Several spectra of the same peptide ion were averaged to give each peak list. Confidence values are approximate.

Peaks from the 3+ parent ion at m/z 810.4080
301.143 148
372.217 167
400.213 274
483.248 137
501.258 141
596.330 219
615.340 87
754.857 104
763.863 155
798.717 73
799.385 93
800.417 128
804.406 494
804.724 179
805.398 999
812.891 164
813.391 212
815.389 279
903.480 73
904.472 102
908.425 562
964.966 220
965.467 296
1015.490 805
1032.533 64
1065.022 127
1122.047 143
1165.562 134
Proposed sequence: VSNVTIWGNHSTTQ(deam)VPDFLNAK
Confidence: low
Other contenders: VSNVTIWGNHSTTQVPDFLN(deam)AK - very low; VSNVTIWGN(deam)HSTTQVPDFLNAK - very low
Localization is not certain.
Protein: Malate dehydrogenase [NADP], chloroplastic (P15719)
Organism: Zea mays
Assigned peaks (first sequence): b3+ at 301.14, a4+ at 372.22, b4+ at 400.21, b5-H2O+ at 483.25, b5+ at 501.26, b6-H2O+ at 596.33, b14-H2O++ at 754.86, b14++ at 763.86, b7+ at 800.42, y7+ at 804.41, prec-NH3+++ at 804.72, b15++ at 813.39, y15++ at 815.39, y8+ at 903.48, y16++ at 908.43, y17++ at 964.97, y17++ M+1 at 965.47, y18++ at 1015.49, y9+ at 1032.53, y19++ at 1065.02, y20++ at 1122.05, y21++ at 1165.56

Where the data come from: The material is from Zea mays. Acquired with CID fragmentation.